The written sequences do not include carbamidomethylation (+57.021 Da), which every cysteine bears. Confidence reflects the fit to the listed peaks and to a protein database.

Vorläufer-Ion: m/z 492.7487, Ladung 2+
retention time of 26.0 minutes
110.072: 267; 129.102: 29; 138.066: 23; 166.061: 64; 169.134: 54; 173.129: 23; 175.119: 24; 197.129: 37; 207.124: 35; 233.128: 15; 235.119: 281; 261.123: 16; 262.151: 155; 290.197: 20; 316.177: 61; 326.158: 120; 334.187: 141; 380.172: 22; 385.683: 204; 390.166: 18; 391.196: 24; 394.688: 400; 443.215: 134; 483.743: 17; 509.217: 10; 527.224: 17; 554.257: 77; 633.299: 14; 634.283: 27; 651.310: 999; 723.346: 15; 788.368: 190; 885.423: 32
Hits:
- VPHPYESR (confidence 99%)
Mods: none | Molecular formula: C44H65N13O13 | Calculated monoisotopic mass: 983.4825 Da | Precursor mass error: +0.4 ppm | Matched intensity: 95% | Bonds covered: 7 of 7 | Protein: Ataxin-1 (ATXN1, P54253)
Fragment assignments: [(110.07, "imm. H"), (169.13, "a2"), (175.12, "y1"), (197.13, "b2"), (207.12, "int. PH-CO"), (233.13, "int. PY-CO"), (235.12, "int. PH"), (261.12, "int. PY"), (262.15, "y2"), (316.18, "b3-H2O"), (326.16, "y5^2+"), (334.19, "b3"), (385.68, "y6-H2O^2+"), (390.17, "int. PYE"), (391.20, "y3"), (394.69, "y6^2+"), (443.22, "y7^2+"), (483.74, "parent-H2O^2+"), (527.22, "int. HPYE"), (554.26, "y4"), (633.30, "y5-H2O"), (634.28, "y5-NH3"), (651.31, "y5"), (723.35, "b6"), (788.37, "y6"), (885.42, "y7")]

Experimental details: The analysed material came from Homo sapiens. The fragments were produced by HCD.